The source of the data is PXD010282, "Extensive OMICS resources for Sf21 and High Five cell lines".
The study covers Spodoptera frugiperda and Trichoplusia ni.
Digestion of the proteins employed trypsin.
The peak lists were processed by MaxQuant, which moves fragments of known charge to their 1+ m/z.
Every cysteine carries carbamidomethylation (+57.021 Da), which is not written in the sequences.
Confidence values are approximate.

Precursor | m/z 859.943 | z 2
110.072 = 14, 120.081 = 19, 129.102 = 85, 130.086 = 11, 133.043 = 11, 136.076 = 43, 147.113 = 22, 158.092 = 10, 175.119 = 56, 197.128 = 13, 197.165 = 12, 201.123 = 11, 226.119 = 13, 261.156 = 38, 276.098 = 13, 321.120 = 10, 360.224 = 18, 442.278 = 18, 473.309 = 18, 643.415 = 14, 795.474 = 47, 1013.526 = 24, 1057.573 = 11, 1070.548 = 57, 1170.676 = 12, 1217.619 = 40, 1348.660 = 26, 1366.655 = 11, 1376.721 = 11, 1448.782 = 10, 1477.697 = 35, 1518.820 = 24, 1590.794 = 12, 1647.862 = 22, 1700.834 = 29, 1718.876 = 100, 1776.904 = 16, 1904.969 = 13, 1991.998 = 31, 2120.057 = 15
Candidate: KIEMFGPQIEEIER
Estimated probability: 99%
Formula: C76H123N19O24S
Monoisotopic mass: 1717.8709 Da
Explained intensity: 38%
Backbone bonds with an ion: 7 of 13
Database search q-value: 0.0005
Organism: Spodoptera frugiperda
Precursor neutral mass: 1717.871 Da
Order taken from the database: P7-E13
Fragment assignments: 1718.88 -> parent; 1070.55 -> y_9; 175.12 -> y_1; 1217.62 -> y_10; 1477.70 -> y_12; 1348.66 -> y_11; 1013.53 -> y_8; 120.08 -> imm F; 1590.79 -> y_13; 158.09 -> y_1-NH3